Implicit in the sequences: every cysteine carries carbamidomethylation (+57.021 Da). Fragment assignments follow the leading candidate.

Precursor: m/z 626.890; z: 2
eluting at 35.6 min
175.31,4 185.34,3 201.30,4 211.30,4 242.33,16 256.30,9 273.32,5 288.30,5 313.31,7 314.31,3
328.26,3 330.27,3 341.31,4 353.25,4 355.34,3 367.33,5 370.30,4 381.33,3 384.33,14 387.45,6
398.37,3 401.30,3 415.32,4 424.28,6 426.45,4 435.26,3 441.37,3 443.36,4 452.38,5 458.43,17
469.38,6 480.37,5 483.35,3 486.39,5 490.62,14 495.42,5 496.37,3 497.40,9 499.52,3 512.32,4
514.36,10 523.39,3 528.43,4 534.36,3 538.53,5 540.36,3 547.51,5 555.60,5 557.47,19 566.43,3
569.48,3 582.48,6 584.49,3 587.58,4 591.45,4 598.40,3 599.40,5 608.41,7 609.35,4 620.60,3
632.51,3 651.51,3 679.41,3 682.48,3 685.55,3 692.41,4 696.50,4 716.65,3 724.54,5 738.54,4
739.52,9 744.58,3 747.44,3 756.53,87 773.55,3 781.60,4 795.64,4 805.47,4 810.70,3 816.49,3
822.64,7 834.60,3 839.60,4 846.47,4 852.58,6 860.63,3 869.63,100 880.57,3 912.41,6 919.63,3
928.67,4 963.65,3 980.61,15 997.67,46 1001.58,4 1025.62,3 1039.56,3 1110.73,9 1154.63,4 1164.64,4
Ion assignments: y1 (175.31) | y2 (288.30) | y3 (387.45) | y4 (458.43) | y5 (557.47) | y7 (756.53) | y8 (869.63) | y9 (997.67) | y10 (1110.73) | b3 (256.30) | b4 (384.33) | b5 (497.40) | b7 (696.50) | b8 (795.64) | y4-NH3 (441.37) | y7-NH3 (739.52) | y8-NH3 (852.58) | y9-NH3 (980.61) | b4-NH3 (367.33) | b5-NH3 (480.37) | b6-NH3 (608.41) | a5 (469.38)
Candidate: AALQLQAVAVLR 0.99
PTMs: none
Theoretical neutral mass: 1251.7663 Da
Matched intensity: 55%
Cleavages seen: 9 of 11
Neutral mass: 1251.765 Da
Order taken from the database: Q6-A7

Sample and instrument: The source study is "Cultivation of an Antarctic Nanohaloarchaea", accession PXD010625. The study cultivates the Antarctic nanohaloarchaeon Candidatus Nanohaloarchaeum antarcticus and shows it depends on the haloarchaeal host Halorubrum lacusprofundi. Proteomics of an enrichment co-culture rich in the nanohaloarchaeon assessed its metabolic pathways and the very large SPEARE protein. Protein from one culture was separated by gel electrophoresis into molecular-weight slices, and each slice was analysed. Conditions of this sample: run type: fraction series; organism: Candidatus Nanohaloarchaeum antarcticus with Halorubrum lacusprofundi (enrichment co-culture); material: cells (whole cell protein extract); extract: SDS-PAGE gel slice, in-gel trypsin digest; fraction: gel slice below 52 kDa. Cleaved with trypsin. What were the spectra measured on? Orbitrap Fusion Lumos. Expect fragment mass errors of up to 0.5 m/z.